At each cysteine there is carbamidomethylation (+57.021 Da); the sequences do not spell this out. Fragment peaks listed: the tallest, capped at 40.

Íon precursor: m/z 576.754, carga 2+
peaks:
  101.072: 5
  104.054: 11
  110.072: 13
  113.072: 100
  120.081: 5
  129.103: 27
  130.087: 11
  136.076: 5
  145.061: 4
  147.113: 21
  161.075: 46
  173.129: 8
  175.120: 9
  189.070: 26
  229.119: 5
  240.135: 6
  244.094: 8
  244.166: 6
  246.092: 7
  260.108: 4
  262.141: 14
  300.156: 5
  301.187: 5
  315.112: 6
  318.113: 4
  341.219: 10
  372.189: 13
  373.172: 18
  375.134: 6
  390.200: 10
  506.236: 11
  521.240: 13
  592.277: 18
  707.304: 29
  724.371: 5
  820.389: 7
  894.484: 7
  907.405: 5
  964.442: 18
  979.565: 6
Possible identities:
* GMGSIDAMQDK (prob. 0.99)
Intensity explained: 63%; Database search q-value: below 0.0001; Source protein: Inosine-5'-monophosphate dehydrogenase (NCU03117, Q7SFX7); Organism: Neurospora crassa; Observed mass: 1151.493 Da; Stretches of unproven order: G1-M2
Assigned peaks: 101.072 = Q immonium, 104.054 = M immonium, 129.103 = y1-H2O, 130.087 = y1-NH3, 145.061 = internal GS, 147.113 = y1, 161.075 = a2, 189.070 = b2, 229.119 = internal ID, 244.094 = internal QD, 246.092 = b3, 260.108 = internal MQ, 262.141 = y2, 300.156 = internal IDA, 315.112 = b4-H2O, 318.113 = internal DAM, 372.189 = y3-H2O, 373.172 = y3-NH3, 375.134 = internal MQD, 390.200 = y3, 521.240 = y4, 592.277 = y5, 707.304 = y6, 820.389 = y7, 964.442 = y9

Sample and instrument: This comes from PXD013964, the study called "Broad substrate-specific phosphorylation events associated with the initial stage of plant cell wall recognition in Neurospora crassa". The sample was sourced from Neurospora crassa. The sample: strain: FGSC 2489; genotype: wild type; medium: Vogel's salts, pre-grown on 2% sucrose; treatment: D-xylose; dose: 2 mM; time: 2 minute. Protease: trypsin. The measurements were made on Q Exactive.